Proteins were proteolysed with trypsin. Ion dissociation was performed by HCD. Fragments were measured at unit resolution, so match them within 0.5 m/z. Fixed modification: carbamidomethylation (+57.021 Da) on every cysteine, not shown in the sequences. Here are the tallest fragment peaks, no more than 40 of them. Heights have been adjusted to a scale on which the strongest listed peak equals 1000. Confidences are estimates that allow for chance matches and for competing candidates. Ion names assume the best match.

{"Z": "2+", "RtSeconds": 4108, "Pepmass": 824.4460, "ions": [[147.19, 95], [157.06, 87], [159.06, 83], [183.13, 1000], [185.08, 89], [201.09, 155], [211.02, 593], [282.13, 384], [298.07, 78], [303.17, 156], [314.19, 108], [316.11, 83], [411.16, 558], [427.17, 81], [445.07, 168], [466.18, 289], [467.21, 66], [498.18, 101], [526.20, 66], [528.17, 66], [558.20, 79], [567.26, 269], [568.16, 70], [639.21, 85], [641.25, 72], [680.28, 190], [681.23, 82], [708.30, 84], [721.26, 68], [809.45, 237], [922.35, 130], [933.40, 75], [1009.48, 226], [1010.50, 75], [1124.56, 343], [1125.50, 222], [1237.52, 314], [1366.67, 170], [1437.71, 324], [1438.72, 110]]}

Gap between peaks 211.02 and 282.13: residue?
Spacing 71.11 -> alanine (A), residue mass 71.04.

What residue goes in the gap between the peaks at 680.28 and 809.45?
The distance between the peaks is 129.17, which fits the residue mass of glutamate (E), 129.04.

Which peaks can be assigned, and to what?
147.19 → y1
303.17 → y3
466.18 → y4
567.26 → y5
680.28 → y6
809.45 → y7
922.35 → y8
1009.48 → y9
1124.56 → y10
1237.52 → y11
1366.67 → y12
1437.71 → y13
211.02 → b2
282.13 → b3
411.16 → b4
639.21 → b6
708.30 → b7-H2O
183.13 → a2
467.21 → y4 M+1
568.16 → y5 M+1
681.23 → y6 M+1
1010.50 → y9 M+1
1125.50 → y10 M+1
1438.72 → y13 M+1

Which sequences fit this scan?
{"PLAEIDSIELTYGVK": "near certain, 98%"}

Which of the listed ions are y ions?
y1, y3, y4, y5, y6, y7, y8, y9, y10, y11, y12 and y13.

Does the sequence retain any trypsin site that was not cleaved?
There are none.